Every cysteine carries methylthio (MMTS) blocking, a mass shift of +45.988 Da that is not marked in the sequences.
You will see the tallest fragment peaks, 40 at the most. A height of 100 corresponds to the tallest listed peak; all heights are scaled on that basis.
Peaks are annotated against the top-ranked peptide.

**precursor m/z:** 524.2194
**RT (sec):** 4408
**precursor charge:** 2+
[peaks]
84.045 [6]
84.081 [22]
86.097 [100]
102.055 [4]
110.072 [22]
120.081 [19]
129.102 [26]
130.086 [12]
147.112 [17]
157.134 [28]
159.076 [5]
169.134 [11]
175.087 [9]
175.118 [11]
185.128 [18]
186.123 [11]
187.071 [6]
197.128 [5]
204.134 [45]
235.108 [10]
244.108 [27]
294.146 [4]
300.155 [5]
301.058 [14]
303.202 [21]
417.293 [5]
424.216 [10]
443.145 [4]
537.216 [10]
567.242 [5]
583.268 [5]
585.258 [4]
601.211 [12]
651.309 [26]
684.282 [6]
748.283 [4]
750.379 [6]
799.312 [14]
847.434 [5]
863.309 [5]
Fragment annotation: 147.112 [y1 +K], 294.146 [y2 +M[+15.9949]], 443.145 [y3 +C], 601.211 [y5 +GT], 748.283 [y6 +F], 863.309 [y7 +D], 185.128 [b2 +LA], 300.155 [b3 +D], 129.102 [y1-H2O], 130.086 [y1-NH3], 537.216 [y5-CH4SO], 684.282 [y6-CH4SO], 799.312 [y7-CH4SO], 157.134 [a2], 84.081 [immonium K-NH3], 86.097 [immonium L/I], 120.081 [immonium F]
ID: LADFGTCM[+15.9949]K [99%]
Elemental formula: C43H70N10O14S3
Precursor mass error: +0.7 ppm
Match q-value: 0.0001
Order not fixed by the main ion series: L1-A2, G5-T6

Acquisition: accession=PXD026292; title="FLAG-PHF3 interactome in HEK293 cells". The sample material stems from Homo sapiens. Sample details: strain: HEK293T; material: cells (anti-FLAG immunoprecipitate); time: 48 h after transfection; extract: glycine eluate, trypsin digest. Digestion: trypsin. Run on Q Exactive, fragmented with HCD.